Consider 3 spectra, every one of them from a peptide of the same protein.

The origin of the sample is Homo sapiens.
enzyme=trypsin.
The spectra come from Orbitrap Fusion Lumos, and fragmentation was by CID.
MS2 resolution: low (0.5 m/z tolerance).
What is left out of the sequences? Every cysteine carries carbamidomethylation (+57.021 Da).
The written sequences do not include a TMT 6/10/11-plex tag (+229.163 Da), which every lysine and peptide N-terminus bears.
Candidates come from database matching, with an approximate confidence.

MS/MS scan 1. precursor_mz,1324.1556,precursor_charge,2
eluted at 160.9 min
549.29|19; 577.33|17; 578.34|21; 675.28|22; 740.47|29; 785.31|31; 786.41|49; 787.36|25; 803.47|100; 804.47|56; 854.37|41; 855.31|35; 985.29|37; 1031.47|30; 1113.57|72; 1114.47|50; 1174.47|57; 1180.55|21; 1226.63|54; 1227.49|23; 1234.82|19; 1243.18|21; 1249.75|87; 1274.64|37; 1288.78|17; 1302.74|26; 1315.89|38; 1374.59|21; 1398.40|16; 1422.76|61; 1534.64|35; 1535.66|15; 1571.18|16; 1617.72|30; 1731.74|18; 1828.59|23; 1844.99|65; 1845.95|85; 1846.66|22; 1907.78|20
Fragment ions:
549.29 → a(3)
577.33 → b(3)
675.28 → y(7)
740.47 → b(4)
803.47 → y(8)
804.47 → y(8) isotope
854.37 → b(5)
985.29 → b(6)
1031.47 → y(10)
1113.57 → b(7)
1114.47 → b(7) isotope
1174.47 → y(20)++
1226.63 → b(8)
1227.49 → b(8) isotope
1274.64 → y(12)
1534.64 → y(14)
1535.66 → y(14) isotope
1844.99 → b(13)
1845.95 → b(13) isotope
1907.78 → y(17)
Proposed sequence: AFEYNMQIFNELDQAGSTLAR, probability 0.99

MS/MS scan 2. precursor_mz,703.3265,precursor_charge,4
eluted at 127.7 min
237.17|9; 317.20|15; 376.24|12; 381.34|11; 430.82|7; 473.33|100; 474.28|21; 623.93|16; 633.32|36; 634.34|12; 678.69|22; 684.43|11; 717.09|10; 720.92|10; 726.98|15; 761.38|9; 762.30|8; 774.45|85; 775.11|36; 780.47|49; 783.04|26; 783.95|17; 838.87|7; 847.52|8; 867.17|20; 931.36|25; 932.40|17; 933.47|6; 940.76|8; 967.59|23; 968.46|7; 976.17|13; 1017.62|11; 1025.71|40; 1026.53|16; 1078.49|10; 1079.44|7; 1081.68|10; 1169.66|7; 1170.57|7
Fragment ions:
237.17 → y(2)++
317.20 → a(1) or y(3)++
376.24 → y(1)
381.34 → y(4)++
430.82 → y(5)++
473.33 → y(2)
474.28 → y(2) isotope
623.93 → y(8)++
633.32 → y(3)
634.34 → y(3) isotope
717.09 → y(9)++
761.38 → y(4)
783.04 → b(10)++
847.52 → b(11)++
867.17 → y(12)++
931.36 → b(5)
932.40 → b(5) isotope
940.76 → y(13)++
976.17 → b(13)++
1025.71 → b(14)++
1078.49 → b(6)
1079.44 → b(6) isotope
1169.66 → b(16)++
Proposed sequence: DM[+15.9949]EYFFGENWEEQVQCPK, probability 0.99

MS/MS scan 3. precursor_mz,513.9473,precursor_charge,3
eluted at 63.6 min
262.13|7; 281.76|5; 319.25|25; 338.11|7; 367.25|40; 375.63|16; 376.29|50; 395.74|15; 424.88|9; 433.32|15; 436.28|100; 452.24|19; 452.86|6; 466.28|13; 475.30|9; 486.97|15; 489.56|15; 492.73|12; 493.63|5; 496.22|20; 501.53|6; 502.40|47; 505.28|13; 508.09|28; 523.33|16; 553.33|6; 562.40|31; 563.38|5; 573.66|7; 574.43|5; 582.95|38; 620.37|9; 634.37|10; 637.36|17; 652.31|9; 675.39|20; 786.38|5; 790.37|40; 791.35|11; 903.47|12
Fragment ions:
262.13 → y(2)++
281.76 → b(3)++
319.25 → y(3)++
338.11 → b(4)++
375.63 → y(4)++
376.29 → y(1)
395.74 → b(5)++
433.32 → y(5)++
452.24 → b(6)++
505.28 → y(2)-H2O
508.09 → precursor-H2O+++
523.33 → y(2)
562.40 → b(3)
563.38 → b(3) isotope
582.95 → b(8)++
620.37 → y(3)-NH3
637.36 → y(3)
675.39 → b(4)
790.37 → b(5)
791.35 → b(5) isotope
903.47 → b(6)
Proposed sequence: M[+15.9949]NALDLNM[+15.9949]K, probability 0.99

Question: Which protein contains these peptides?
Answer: Heme oxygenase 2 (HMOX2, P30519).

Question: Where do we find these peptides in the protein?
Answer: DMEYFFGENWEEQVQCPK (112-129), MNALDLNMK (206-214), AFEYNMQIFNELDQAGSTLAR (226-246).

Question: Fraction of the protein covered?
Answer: Sequence coverage is 15% (48 of 316 residues).